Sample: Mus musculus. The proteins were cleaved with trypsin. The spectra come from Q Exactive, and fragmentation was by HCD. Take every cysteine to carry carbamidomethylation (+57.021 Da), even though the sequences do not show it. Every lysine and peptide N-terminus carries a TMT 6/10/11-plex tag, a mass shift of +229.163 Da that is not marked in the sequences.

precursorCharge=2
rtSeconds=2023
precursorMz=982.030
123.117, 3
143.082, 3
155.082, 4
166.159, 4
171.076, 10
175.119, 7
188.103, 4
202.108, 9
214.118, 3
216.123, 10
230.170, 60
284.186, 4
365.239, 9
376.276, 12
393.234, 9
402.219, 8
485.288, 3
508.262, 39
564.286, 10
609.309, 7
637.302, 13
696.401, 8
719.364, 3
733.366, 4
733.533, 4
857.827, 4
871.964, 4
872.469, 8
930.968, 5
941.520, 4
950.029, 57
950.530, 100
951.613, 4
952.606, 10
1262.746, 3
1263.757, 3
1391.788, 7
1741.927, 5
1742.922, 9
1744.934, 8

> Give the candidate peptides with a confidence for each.
YDEM[+15.9949]VESMKK [98%]

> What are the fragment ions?
950.530 = precursor-CH4SO^2+ M+1; 230.170 = intact tag; 950.029 = precursor-CH4SO^2+; 508.262 = b2; 637.302 = b3; 376.276 = y1; 365.239 = a1; 393.234 = b1; 609.309 = a3; 951.613 = y4; 733.533 = y2

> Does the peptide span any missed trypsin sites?
Total missed: 1 (after K9).